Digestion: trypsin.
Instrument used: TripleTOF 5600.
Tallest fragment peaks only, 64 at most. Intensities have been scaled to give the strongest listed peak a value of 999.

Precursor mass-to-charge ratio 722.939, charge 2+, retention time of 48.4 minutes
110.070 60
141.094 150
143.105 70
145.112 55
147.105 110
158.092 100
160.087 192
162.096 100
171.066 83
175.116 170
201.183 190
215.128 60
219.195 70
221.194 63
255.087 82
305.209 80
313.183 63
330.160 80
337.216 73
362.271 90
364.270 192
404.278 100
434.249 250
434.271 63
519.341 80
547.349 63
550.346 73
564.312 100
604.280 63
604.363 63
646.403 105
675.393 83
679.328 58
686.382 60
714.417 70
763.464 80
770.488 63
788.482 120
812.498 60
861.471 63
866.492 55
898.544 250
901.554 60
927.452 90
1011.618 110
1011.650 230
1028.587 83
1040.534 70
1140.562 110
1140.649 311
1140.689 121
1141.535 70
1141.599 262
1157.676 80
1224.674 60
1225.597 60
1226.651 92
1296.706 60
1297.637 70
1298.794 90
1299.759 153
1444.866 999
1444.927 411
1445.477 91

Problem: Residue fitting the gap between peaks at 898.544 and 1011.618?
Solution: Measured gap 113.074 versus residue mass 113.084: a match to leucine or isoleucine (L/I).

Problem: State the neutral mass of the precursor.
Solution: Subtract 1.00728 from the m/z and multiply the result by 2: 1443.863 Da.

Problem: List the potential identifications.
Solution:
  [iTRAQ8plex]-EIGALLQQLR (0.99)

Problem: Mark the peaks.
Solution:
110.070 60 unassigned
141.094 150 unassigned
143.105 70 unassigned
145.112 55 unassigned
147.105 110 unassigned
158.092 100 y1-NH3
160.087 192 unassigned
162.096 100 unassigned
171.066 83 unassigned
175.116 170 y1
201.183 190 unassigned
215.128 60 unassigned
219.195 70 unassigned
221.194 63 unassigned
255.087 82 unassigned
305.209 80 tag ion
313.183 63 unassigned
330.160 80 unassigned
337.216 73 unassigned
362.271 90 unassigned
364.270 192 unassigned
404.278 100 unassigned
434.249 250 b1
434.271 63 unassigned
519.341 80 a2
547.349 63 b2
550.346 73 unassigned
564.312 100 unassigned
604.280 63 unassigned
604.363 63 b3
646.403 105 unassigned
675.393 83 b4
679.328 58 unassigned
686.382 60 unassigned
714.417 70 parent-NH3 2+
763.464 80 unassigned
770.488 63 y6
788.482 120 b5
812.498 60 unassigned
861.471 63 unassigned
866.492 55 unassigned
898.544 250 y8
901.554 60 b6
927.452 90 unassigned
1011.618 110 y9
1011.650 230 unassigned
1028.587 83 unassigned
1040.534 70 unassigned
1140.562 110 unassigned
1140.649 311 b8-NH3
1140.689 121 unassigned
1141.535 70 unassigned
1141.599 262 unassigned
1157.676 80 b8
1224.674 60 unassigned
1225.597 60 unassigned
1226.651 92 unassigned
1296.706 60 unassigned
1297.637 70 unassigned
1298.794 90 unassigned
1299.759 153 unassigned
1444.866 999 parent
1444.927 411 unassigned
1445.477 91 unassigned

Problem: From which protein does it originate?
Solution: CCA tRNA nucleotidyltransferase 1, mitochondrial (Trnt1, Q8K1J6), residues 403 to 412.